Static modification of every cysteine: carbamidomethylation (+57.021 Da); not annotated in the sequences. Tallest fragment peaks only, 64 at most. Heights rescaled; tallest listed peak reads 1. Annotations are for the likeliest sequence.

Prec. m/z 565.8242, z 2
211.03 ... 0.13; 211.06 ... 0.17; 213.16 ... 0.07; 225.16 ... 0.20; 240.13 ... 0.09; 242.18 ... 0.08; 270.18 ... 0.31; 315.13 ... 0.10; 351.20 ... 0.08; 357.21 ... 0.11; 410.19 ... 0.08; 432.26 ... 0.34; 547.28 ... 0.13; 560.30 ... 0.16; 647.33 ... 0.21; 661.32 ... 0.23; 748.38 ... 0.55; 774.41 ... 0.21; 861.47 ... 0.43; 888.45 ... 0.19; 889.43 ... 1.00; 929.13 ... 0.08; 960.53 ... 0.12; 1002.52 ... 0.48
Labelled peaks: 560.30 (y5) | 647.33 (y6) | 748.38 (y7) | 861.47 (y8) | 960.53 (y9) | 270.18 (b3) | 357.21 (y3-NH3) | 242.18 (a3) | 315.13 (internal-GEQ)
Proposed sequence: VAVITSGEQVK 99%
PTMs: none | Calculated monoisotopic mass: 1129.6343 Da | Source protein: Large ribosomal subunit protein uL1 (rplA, B1XJH1) | Observed mass: 1129.634 Da | Stretches of unproven order: V1-A2, G7-K11

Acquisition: The study covers Synechococcus sp. and Picosynechococcus sp. PCC 7002. Sample details: strain: PCC 7002; material: cells; medium: A+ medium, 37 °C, continuous light; treatment: biotin-phenol 2.5 mM 30 min then H2O2 10 mM 1 min (APEX2 labelling); extract: streptavidin enrichment of biotinylated proteins, on-bead trypsin digest. Protease for the digest: trypsin. Instrument used: Q Exactive HF-X. Where isotope peaks gave a fragment's charge, it was converted to its singly charged m/z.